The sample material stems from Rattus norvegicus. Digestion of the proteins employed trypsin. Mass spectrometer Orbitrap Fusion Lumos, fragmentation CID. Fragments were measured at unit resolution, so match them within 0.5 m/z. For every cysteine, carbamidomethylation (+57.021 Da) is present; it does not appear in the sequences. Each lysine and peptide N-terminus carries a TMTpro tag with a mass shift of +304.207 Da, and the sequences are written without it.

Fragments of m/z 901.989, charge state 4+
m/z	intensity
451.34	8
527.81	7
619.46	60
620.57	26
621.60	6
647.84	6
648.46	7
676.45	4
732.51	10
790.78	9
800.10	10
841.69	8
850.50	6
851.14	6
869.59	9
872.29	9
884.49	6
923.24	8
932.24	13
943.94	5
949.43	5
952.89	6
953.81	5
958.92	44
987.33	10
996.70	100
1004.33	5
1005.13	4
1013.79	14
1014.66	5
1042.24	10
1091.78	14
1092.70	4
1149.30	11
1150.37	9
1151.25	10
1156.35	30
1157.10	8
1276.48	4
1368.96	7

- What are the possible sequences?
  1. KTTDADETQTYYGVEPSLQHLPAK (confidence 99%)

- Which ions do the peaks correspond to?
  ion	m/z
y3	619.46
b20+++	958.92
b15++	1156.35
y3 iso1	620.57
b14++	1091.78
b12++	1013.79
b11++	932.24
b13++	1042.24
b9++	800.10
y4	732.51
y13++	872.29
y12++	790.78
y5	869.59
y22+++ or b11-H2O++	923.24
y1	451.34
b19++	1368.96
y9++	647.84
b10++	850.50
y15++	1004.33
y20++	1276.48